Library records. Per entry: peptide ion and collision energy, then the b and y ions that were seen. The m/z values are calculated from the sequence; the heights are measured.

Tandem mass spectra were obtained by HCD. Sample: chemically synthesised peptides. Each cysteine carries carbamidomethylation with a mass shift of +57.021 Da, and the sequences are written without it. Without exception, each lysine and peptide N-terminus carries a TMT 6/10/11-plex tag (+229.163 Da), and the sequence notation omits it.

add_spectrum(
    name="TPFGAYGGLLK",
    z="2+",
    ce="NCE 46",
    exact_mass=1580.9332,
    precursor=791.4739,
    peak_list=[(331.218, 100, "b1"), (376.276, 94, "y1"), (428.271, 2, "b2"), (489.360, 48, "y2"), (575.339, 14, "b3"), (602.444, 12, "y3"), (632.361, 24, "b4"), (659.465, 16, "y4"), (703.398, 20, "b5"), (716.487, 34, "y5"), (866.461, 5, "b6"), (879.550, 15, "y6"), (923.482, 7, "b7"), (950.587, 5, "y7"), (980.504, 10, "b8"), (1007.609, 9, "y8"), (1093.588, 2, "b9"), (1154.677, 3, "y9"), (1251.730, 4, "y10")]
)

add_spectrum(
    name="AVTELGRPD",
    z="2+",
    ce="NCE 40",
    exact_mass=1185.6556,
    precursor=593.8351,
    peak_list=[(231.098, 100, "y2"), (301.207, 63, "b1"), (400.276, 33, "b2"), (444.220, 12, "y4"), (478.790, 52, "b7++"), (501.323, 37, "b3"), (527.316, 8, "b8++"), (557.304, 30, "y5"), (630.366, 77, "b4"), (743.450, 27, "b5"), (787.394, 15, "y7"), (800.472, 23, "b6"), (886.463, 17, "y8")]
)

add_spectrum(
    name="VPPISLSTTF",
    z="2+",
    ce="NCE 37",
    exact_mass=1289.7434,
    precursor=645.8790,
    peak_list=[(166.086, 18, "y1"), (267.134, 23, "y2"), (329.239, 62, "b1"), (426.291, 13, "b2"), (523.344, 4, "b3"), (636.428, 60, "b4"), (723.460, 100, "b5"), (836.544, 24, "b6"), (923.576, 18, "b7"), (962.519, 3, "y9")]
)

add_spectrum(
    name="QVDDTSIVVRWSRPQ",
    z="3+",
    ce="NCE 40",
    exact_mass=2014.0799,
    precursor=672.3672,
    peak_list=[(147.076, 40, "y1"), (244.129, 100, "y2"), (358.229, 68, "b1"), (400.230, 9, "y3"), (415.225, 5, "y6++"), (457.297, 31, "b2"), (464.759, 3, "y7++"), (487.262, 19, "y4"), (514.293, 5, "y8++"), (570.835, 6, "y9++"), (572.324, 51, "b3"), (614.352, 9, "y10++"), (664.875, 89, "y11++"), (671.880, 15, "b10++"), (673.342, 48, "y5"), (687.351, 85, "b4"), (722.389, 40, "y12++"), (779.902, 8, "y13++"), (788.399, 34, "b5"), (808.436, 11, "b12++"), (829.443, 19, "y6"), (875.431, 73, "b6"), (886.486, 7, "b13++"), (928.511, 5, "y7"), (988.515, 19, "b7"), (1087.583, 8, "b8"), (1186.652, 6, "b9")]
)

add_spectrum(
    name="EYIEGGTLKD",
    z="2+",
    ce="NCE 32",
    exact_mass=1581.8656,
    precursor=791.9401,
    peak_list=[(359.213, 75, "b1"), (491.303, 32, "y2"), (522.276, 70, "b2"), (604.387, 16, "y3"), (635.360, 56, "b3"), (705.434, 10, "y4"), (725.421, 100, "b9++"), (762.456, 21, "y5"), (764.403, 75, "b4"), (819.477, 88, "y6"), (821.424, 19, "b5"), (878.446, 16, "b6"), (948.520, 72, "y7"), (979.493, 27, "b7"), (1061.604, 40, "y8"), (1092.578, 21, "b8"), (1224.667, 49, "y9")]
)

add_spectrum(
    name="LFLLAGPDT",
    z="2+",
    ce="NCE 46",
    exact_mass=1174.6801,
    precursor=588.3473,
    peak_list=[(120.066, 3, "y1"), (235.092, 3, "y2"), (332.145, 7, "y3"), (343.254, 52, "b1"), (389.167, 1, "y4"), (490.323, 100, "b2"), (603.407, 82, "b3"), (716.491, 27, "b4"), (787.528, 6, "b5"), (844.549, 2, "b6")]
)

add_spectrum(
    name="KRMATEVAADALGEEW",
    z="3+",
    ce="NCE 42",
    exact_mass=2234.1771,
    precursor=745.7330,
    peak_list=[(205.097, 18, "y1"), (372.268, 2, "b2++"), (523.831, 2, "b5++"), (587.428, 2, "b1"), (588.352, 28, "b6++"), (637.886, 15, "b7++"), (673.405, 19, "b8++"), (708.924, 9, "b9++"), (766.437, 100, "b10++"), (801.956, 14, "b11++"), (858.498, 2, "b12++"), (887.008, 2, "b13++"), (1175.697, 1, "b6"), (1531.867, 2, "b10")]
)

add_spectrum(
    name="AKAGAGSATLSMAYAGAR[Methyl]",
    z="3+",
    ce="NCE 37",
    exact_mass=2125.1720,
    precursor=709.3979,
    peak_list=[(189.135, 69, "y1"), (301.207, 15, "b1"), (317.193, 10, "y3"), (329.736, 15, "b2++"), (365.255, 11, "b3++"), (388.230, 18, "y4"), (393.766, 17, "b4++"), (429.284, 21, "b5++"), (457.795, 20, "b6++"), (501.311, 64, "b7++"), (536.829, 71, "b8++"), (551.294, 21, "y5"), (587.353, 100, "b9++"), (622.331, 40, "y6"), (643.895, 31, "b10++"), (687.411, 54, "b11++"), (752.932, 10, "b12++"), (753.371, 27, "y7"), (788.450, 35, "b13++"), (840.403, 62, "y8"), (869.982, 6, "b14++"), (953.487, 24, "y9"), (1054.535, 19, "y10")]
)